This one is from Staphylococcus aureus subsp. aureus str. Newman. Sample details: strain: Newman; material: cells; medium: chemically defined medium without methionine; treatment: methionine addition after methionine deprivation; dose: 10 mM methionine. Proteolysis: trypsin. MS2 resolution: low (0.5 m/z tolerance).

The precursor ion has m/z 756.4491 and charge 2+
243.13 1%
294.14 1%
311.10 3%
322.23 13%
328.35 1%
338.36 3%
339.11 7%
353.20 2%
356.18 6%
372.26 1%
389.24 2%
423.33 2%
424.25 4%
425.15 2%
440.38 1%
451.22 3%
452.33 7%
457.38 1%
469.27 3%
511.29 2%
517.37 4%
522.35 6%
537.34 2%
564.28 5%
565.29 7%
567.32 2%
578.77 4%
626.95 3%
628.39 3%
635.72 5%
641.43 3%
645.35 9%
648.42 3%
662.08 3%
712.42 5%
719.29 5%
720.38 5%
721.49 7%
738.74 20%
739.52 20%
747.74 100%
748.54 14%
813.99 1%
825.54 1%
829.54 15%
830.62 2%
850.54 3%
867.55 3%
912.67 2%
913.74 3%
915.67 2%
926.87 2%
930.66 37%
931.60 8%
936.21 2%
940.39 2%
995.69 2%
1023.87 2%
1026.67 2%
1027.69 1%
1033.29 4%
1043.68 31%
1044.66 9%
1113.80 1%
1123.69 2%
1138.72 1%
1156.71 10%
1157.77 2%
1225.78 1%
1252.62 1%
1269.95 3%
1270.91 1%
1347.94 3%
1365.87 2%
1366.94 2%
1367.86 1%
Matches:
1. QNLIITAIQQNKK	99%
Modifications: none; Elemental formula: C66H118N20O20; Error: +0.3 ppm; Share of listed intensity explained: 63%; Cleavages seen: 8 of 12; Protein's organism: Staphylococcus aureus; Observed mass: 1510.884 Da; Residues the ladder does not order: Q1-N2, A7-I8, N11-K13
What each peak is: b3-H2O at 338.36; b3-NH3 at 339.11; b3 at 356.18; y3 at 389.24; b4-H2O at 451.22; b4-NH3 at 452.33; b4 at 469.27; y4 at 517.37; y9++ at 522.35; b5-H2O at 564.28; b5-NH3 at 565.29; y5-NH3 at 628.39; y5 at 645.35; prec-H2O++ at 747.74; y7 at 829.54; y7 13C at 830.62; b8-NH3 at 850.54; b8 at 867.55; y8 at 930.66; y8 13C at 931.60; y9 at 1043.68; y9 13C at 1044.66; b10 at 1123.69; y10 at 1156.71; y10 13C at 1157.77; y11 at 1269.95; y11 13C at 1270.91; b12-H2O at 1347.94